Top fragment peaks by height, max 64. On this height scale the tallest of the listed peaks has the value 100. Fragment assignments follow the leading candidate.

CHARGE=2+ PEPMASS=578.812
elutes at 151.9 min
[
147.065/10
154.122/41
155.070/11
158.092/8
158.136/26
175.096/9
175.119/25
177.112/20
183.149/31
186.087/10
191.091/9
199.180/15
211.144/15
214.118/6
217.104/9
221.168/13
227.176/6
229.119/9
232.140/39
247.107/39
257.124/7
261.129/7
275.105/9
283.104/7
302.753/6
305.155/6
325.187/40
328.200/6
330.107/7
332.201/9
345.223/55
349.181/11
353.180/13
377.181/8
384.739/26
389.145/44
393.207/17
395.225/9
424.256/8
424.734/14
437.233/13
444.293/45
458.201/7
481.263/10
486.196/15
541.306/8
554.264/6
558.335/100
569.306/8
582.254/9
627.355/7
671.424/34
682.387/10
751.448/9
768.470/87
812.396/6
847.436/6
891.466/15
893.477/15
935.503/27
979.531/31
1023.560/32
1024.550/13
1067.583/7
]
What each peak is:
  158.09 y1-NH3
  175.12 y1
  183.15 int. PL-CO
  211.14 int. PL
  214.12 int. NV
  232.14 y2
  247.11 a2
  275.11 b2
  325.19 int. NPL
  328.20 y3-NH3
  345.22 y3
  384.74 y7²⁺
  389.15 b3
  424.26 int. PLNV
  444.29 y4
  458.20 a4
  486.20 b4
  541.31 y5-NH3
  558.34 y5
  582.25 b5-NH3
  671.42 y6
  751.45 y7-NH3
  768.47 y7
  812.40 b7
Sequence: (pyro)-QYNPLNVLGR
Assignment confidence: 99%
Mods: cyclisation to pyroglutamate on the N-terminus; Intensity explained: 57%; Bond coverage: 8 of 9; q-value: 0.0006; Measured neutral mass: 1155.609 Da; Residues the ladder does not order: Q1-Y2

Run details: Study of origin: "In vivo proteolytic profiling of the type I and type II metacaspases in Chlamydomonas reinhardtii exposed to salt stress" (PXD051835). Sample: Chlamydomonas reinhardtii. Cleaved with trypsin. Precursors were fragmented using HCD; instrument: Q Exactive HF.